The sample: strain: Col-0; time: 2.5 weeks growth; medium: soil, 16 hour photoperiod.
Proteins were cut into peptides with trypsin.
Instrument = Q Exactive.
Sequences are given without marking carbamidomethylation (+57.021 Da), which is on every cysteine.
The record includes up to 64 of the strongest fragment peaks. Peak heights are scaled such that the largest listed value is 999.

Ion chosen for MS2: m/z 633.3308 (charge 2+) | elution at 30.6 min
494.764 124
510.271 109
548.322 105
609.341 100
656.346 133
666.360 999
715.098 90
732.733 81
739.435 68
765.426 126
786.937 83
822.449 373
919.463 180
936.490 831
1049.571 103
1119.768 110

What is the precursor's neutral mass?
M = (m/z − 1.00728) × 2 = 1264.647 Da.

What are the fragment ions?
ion	m/z
y4	510.271
y5	609.341
y6	666.360
y7	765.426
y8	822.449
y9	936.490
y10	1049.571
y9-NH3	919.463

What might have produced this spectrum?
DTINGVGVATYR
Confidence in the match: confident
Runners-up: none in contention

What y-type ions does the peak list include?
y4, y5, y6, y7, y8, y9 and y10.

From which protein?
Probable methyltransferase PMT26 (At5g64030, Q8L7V3), residues 558 to 569 (shared; other genes: 4).